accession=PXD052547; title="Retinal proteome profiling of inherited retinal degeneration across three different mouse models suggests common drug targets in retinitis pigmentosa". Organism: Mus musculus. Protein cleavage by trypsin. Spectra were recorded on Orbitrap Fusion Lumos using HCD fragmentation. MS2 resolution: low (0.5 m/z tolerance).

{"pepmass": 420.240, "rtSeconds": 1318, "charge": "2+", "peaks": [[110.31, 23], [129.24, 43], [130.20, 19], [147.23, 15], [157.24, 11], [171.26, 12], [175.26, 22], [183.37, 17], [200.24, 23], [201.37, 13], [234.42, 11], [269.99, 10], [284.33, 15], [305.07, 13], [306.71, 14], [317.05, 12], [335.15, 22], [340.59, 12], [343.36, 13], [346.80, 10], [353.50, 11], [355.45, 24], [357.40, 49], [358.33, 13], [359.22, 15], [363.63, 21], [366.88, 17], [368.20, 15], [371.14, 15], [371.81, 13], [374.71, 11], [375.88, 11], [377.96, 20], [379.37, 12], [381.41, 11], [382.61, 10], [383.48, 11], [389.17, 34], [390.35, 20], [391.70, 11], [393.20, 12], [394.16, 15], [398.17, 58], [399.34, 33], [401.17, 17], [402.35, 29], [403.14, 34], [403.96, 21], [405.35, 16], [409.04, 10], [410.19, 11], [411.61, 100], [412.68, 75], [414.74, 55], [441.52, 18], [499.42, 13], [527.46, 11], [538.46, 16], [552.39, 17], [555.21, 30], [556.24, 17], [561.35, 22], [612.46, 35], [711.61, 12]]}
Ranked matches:
#1 QVITNHK (very strong)
PTMs: none | Elemental formula: C36H62N12O11 | Bond coverage: 6 of 6 | Organism: Mus musculus | Neutral mass: 838.465 Da | Stretches of unproven order: none
Ions assigned:
| m/z | ion |
|---|---|
| 411.61 | p-18^2 |
| 398.17 | y3 |
| 129.24 | y1-18 |
| 612.46 | y5 |
| 200.24 | a2 |
| 147.23 | y1 |
| 284.33 | y2 |
| 499.42 | y4 |
| 711.61 | y6 |